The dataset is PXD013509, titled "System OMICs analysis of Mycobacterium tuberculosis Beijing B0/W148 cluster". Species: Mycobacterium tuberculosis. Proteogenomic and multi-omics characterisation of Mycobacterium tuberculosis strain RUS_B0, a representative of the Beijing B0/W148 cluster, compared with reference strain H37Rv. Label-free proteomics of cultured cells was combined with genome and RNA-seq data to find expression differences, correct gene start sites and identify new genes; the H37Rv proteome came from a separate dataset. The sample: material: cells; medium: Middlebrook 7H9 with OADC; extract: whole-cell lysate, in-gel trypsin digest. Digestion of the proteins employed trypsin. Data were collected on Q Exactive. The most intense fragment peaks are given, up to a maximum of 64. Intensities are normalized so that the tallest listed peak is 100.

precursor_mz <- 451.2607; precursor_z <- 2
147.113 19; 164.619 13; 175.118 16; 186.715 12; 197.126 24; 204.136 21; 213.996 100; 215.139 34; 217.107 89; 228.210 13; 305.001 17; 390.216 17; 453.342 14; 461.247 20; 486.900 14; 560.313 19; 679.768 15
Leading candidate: ELVVAWGK
Confidence in the match: 99%
Alternatives: none
Mods: none
Matched peaks: {"y(1)": 147.113, "y(2)": 204.136, "a(2)": 215.139, "y(3)": 390.216, "y(4)": 461.247, "y(5)": 560.313}